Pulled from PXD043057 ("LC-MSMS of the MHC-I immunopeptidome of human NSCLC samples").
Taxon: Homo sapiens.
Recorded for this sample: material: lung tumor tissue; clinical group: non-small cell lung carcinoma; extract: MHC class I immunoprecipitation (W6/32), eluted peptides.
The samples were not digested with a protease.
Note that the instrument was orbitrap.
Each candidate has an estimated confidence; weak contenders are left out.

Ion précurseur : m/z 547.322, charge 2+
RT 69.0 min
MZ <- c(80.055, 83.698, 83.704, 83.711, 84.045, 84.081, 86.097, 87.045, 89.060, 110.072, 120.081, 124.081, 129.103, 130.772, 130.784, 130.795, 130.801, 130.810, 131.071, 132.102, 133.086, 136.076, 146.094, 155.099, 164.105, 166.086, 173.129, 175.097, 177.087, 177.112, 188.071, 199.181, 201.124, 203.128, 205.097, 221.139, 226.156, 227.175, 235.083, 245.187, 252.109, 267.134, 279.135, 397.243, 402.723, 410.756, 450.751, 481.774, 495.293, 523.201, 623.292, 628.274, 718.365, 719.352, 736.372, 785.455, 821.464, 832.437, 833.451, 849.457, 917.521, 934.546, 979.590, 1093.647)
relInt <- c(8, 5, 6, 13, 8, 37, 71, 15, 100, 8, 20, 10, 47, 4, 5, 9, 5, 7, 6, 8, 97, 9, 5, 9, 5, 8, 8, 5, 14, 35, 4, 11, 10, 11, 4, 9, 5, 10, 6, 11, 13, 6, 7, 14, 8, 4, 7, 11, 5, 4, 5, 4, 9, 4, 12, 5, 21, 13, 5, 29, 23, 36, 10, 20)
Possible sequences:
- NHDQKLLLI | 35%
- something unlisted | 65%
Measured neutral mass: 1092.629 Da
Marked peaks: 84.045 is imm Q-NH3, 84.081 is imm K-NH3, 86.097 is imm L/I, 110.072 is imm H, 132.102 is y1, 227.175 is y2-H2O, 235.083 is b2-NH3, 245.187 is y2, 252.109 is b2, 481.774 is b8 2+, 623.292 is b5, 718.365 is b6-H2O, 719.352 is b6-NH3, 736.372 is b6, 821.464 is a7, 832.437 is b7-NH3, 849.457 is b7, 979.590 is y8